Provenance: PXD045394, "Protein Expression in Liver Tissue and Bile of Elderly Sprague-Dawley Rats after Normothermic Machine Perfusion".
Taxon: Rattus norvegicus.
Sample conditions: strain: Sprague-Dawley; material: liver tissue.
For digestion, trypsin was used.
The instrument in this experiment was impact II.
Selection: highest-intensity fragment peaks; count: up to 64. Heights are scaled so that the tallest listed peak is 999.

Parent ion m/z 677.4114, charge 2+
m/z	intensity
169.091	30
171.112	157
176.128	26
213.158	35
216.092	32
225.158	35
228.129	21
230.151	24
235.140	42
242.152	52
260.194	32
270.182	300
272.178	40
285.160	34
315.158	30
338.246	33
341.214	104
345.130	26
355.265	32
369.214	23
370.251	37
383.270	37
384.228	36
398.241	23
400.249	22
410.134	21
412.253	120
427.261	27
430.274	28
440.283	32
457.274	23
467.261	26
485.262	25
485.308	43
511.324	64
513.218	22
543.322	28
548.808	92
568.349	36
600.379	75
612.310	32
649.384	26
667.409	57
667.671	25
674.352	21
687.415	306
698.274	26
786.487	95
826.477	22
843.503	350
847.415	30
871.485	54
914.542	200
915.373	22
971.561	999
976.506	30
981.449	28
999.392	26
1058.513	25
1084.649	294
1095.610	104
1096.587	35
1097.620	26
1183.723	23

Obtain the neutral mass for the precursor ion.
The calculation (m/z − 1.00728) × 2 returns 1352.808 Da.

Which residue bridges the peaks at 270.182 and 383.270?
The interval measures 113.088 and matches leucine or isoleucine (L/I), residue mass 113.084.

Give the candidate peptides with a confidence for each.
VAVIGAGVSGLAAIR - almost certain

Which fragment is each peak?
y_4 at 430.274 | y_6 at 600.379 | y_7 at 687.415 | y_8 at 786.487 | y_9 at 843.503 | y_10 at 914.542 | y_11 at 971.561 | y_12 at 1084.649 | y_13 at 1183.723 | b_2 at 171.112 | b_3 at 270.182 | b_4 at 383.270 | b_5 at 440.283 | b_6 at 511.324 | b_7 at 568.349 | b_8 at 667.409 | y_9-NH3 at 826.477 | internal-VI at 213.158 | internal-IGA at 242.152

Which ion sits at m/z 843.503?
Ion y_9 is the peak at m/z 843.503: the last 9 residues (GVSGLAAIR), charge 1+.

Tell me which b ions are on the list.
b2, b3, b4, b5, b6, b7 and b8.

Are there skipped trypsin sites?
No.